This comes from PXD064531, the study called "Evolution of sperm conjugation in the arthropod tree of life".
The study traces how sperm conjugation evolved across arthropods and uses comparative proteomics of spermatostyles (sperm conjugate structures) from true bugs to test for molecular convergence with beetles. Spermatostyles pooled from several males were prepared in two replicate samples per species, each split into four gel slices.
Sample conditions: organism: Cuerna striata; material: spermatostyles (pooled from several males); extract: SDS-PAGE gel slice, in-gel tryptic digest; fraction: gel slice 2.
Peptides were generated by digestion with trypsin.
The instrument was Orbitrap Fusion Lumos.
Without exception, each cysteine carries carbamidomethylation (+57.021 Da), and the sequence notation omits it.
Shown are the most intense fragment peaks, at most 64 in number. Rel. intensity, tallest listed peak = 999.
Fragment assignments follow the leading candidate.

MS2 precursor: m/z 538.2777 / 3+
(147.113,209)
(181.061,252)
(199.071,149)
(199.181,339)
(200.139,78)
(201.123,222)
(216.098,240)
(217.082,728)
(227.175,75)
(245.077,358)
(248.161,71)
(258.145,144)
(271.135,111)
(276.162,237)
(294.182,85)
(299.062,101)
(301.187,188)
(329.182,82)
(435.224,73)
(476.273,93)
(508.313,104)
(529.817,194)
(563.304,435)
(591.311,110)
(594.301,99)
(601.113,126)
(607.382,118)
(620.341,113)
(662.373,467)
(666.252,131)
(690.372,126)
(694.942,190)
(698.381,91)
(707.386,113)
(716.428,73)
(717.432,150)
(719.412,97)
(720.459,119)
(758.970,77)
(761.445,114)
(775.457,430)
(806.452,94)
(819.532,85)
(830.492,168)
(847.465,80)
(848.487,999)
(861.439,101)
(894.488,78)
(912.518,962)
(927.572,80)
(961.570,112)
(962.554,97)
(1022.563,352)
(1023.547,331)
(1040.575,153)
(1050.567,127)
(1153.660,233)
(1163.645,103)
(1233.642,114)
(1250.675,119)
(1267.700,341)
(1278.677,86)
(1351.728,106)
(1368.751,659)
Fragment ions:
912.518  y8
217.082  a2
1368.751  y12
662.373  y6
563.304  y5
775.457  y7
245.077  b2
1022.563  y9-H2O
1267.700  y11
1023.547  y9-NH3
216.098  int. TN
1153.660  y10
201.123  int. SL
147.113  y1
1040.575  y9
258.145  y2-H2O
1250.675  y11-NH3
1351.728  y12-NH3
476.273  y4
329.182  int. TNI
What it could be:
* DETNIQHLVSSLEK - secure
Mods: none
Formula: C68H113N19O26
Monoisotopic mass: 1611.8104 Da
Share of listed intensity explained: 52%
Protein match: Coiled-coil domain-containing protein 40 (g.30339, A0A1B6F188)
Measured neutral mass: 1611.811 Da
Order not shown by the fragments: D1-E2, S11-E13